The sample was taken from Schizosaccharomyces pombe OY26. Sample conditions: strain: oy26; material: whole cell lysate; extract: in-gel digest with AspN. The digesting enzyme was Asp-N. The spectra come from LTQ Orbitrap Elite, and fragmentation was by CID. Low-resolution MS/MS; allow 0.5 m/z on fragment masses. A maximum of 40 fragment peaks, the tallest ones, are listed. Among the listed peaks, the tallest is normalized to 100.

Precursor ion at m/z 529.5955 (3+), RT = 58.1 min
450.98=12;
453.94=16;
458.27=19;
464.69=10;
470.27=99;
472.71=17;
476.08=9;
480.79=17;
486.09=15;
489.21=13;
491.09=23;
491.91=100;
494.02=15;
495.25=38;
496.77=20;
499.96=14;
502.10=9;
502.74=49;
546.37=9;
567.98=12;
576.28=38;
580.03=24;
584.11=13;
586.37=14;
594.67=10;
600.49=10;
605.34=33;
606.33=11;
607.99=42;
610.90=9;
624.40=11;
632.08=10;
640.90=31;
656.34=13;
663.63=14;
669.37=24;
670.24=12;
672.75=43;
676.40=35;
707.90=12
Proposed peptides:
- DGAENRFKFSRM[+15.9949]L (confidence 99%)
Mods: oxidation on M12; Elemental formula: C68H107N21O21S; Theoretical neutral mass: 1585.7671 Da; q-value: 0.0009; Taxon: Schizosaccharomyces pombe
Peaks accounted for: 672.75 [y10++], 607.99 [y9++], 669.37 [y5], 707.90 [y11++], 670.24 [y5 isotope]